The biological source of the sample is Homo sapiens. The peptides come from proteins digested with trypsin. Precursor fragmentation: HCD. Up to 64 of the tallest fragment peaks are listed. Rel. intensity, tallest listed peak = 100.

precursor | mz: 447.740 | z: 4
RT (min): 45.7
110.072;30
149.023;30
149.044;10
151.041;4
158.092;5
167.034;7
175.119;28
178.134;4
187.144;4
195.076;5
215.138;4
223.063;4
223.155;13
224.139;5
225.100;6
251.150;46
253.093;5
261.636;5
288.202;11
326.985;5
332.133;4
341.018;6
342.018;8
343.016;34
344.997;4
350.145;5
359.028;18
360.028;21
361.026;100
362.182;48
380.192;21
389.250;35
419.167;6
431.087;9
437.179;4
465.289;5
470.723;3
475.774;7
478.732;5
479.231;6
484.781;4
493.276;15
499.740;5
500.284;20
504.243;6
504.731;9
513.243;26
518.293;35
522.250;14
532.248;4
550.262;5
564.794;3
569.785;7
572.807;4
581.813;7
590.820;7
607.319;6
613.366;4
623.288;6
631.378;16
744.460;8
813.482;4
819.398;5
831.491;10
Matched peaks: 110.072 (H immonium), 158.092 (y1-NH3), 175.119 (y1), 187.144 (internal-TL-CO), 215.138 (internal-TL), 223.155 (a2), 225.100 (internal-HS), 251.150 (b2), 253.093 (internal-DH), 288.202 (y2), 350.145 (internal-PDH), 362.182 (b3-H2O), 380.192 (b3), 389.250 (y3), 437.179 (internal-PDHS), 475.774 (y8-H2O(2+)), 478.732 (b8(2+)), 479.231 (b8(2+)+i), 484.781 (y8(2+)), 493.276 (b4), 500.284 (y4-H2O), 513.243 (b9-H2O(2+)), 518.293 (y4), 522.250 (b9(2+)), 550.262 (internal-PDHSI), 569.785 (b10-H2O(2+)), 581.813 (y10-H2O(2+)), 590.820 (y10(2+)), 607.319 (b5), 613.366 (y5-H2O), 631.378 (y5), 744.460 (y6), 813.482 (y7-H2O), 819.398 (b7), 831.491 (y7)
Peptide: HLEINPDHSIIETLR as its M+1 isotope
Assignment confidence: 90%
Competing matches: none close
Monoisotopic mass: 1785.9373 Da
Backbone bonds with an ion: 12 of 14
Organism: Homo sapiens
Measured neutral mass: 1786.931 Da (M+1 peak)
Order not shown by the fragments: H1-L2, P6-D7